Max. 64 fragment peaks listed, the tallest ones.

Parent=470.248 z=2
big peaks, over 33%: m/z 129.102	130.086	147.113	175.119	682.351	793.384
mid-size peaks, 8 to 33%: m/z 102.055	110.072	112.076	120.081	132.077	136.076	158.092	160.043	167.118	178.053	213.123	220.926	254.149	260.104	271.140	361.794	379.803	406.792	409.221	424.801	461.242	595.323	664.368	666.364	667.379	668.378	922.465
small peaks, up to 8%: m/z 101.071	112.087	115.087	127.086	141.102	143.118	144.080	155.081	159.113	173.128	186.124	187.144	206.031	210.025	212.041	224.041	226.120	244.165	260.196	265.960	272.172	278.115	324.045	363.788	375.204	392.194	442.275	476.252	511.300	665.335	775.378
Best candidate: EKSDPHVK 60%
What each peak is:
- a(1), 102.055
- Imm-H, 110.072
- y(1)-H2O, 129.102
- y(1)-NH3, 130.086
- y(1), 147.113
- prec-H2O++, 461.242
- y(5), 595.323
- y(6)-NH3, 665.335
- y(6), 682.351
- b(7)-H2O, 775.378
- b(7), 793.384

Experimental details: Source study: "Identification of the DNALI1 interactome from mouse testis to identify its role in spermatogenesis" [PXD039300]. This one is from Mus musculus. Experimental condition: material: testis; genotype: Dnali1 knockout; treatment: anti-DNALI1 immunoprecipitation; extract: anti-DNALI1 immunoprecipitate; method: Orbitrap Fusion HCD DDA. Proteolysis: trypsin. Multiply charged fragments may be listed at their singly charged m/z, since the data were charge-deconvoluted.